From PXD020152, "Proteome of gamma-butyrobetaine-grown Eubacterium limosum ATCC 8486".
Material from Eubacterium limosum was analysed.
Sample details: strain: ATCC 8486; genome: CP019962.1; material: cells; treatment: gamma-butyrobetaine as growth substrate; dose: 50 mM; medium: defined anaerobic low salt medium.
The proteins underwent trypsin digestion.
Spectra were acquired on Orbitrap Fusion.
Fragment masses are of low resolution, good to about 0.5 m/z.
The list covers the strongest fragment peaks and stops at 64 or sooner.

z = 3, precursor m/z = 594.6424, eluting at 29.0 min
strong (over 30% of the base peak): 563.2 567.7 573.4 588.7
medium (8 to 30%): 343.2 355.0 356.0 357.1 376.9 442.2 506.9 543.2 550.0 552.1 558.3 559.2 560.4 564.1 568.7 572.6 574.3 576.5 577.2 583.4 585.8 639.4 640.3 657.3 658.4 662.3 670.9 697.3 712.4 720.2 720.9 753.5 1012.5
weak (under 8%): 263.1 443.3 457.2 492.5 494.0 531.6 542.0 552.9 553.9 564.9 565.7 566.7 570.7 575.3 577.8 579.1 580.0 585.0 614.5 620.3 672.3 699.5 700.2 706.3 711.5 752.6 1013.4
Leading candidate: ATHVC[+57.0215]SAWVLNTVPAR
P(correct): 90%
Molecular formula: C78H124N24O22S | Error: +0.6 ppm | Bonds covered: 6 of 15 | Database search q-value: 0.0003 | Order taken from the database: A1-W8, P14-R16
Ions assigned: 343.2 -> y3+ +PAR, 442.2 -> y4+ +V, 543.2 -> y5+ +T, 657.3 -> y6+ +N, 457.2 -> b8++, 1012.5 -> b9+ +V, 506.9 -> b9++, 563.2 -> b10++ +L, 620.3 -> b11++ +N, 670.9 -> b12++ +T, 720.2 -> b13++ +V, 639.4 -> y6-H2O+, 753.5 -> y7-NH3+, 588.7 -> parent-H2O+++, 443.3 -> y4+ iso1, 1013.4 -> b9+ iso1